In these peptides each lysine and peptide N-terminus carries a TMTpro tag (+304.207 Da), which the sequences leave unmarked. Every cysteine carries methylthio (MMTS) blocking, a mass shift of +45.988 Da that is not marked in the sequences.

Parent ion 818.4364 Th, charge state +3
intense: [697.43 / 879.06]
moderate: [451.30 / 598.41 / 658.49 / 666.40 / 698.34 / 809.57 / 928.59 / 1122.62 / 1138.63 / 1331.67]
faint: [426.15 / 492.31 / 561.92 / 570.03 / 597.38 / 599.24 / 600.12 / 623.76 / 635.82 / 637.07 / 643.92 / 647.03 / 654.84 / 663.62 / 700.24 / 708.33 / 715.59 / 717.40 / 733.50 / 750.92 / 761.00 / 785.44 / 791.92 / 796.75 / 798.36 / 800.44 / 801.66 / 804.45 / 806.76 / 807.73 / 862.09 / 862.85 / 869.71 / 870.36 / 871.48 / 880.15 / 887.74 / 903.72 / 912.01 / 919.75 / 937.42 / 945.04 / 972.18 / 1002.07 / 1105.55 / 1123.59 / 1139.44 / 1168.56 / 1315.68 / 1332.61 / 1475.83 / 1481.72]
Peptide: no confident match
Precursor neutral mass: 2452.287 Da

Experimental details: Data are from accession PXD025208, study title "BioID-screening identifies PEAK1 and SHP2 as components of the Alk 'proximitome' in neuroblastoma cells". In terms of species, the sample is from Homo sapiens. The study used BioID proximity labelling to identify proteins near the receptor tyrosine kinase ALK in neuroblastoma cells. Cells expressing inducible ALK-BirA* fusions were stimulated with ALKAL ligands with or without the ALK inhibitor lorlatinib. Biotinylated proteins were pulled down and quantified by TMT multiplexing. Sample details: strain: neuroblastoma cell line expressing inducible ALK-BirA*; material: cells; extract: streptavidin pull-down of biotinylated proteins. Proteins were subjected to digestion with trypsin. Acquired on Orbitrap Fusion Lumos with CID. Low-resolution MS/MS; allow 0.5 m/z on fragment masses.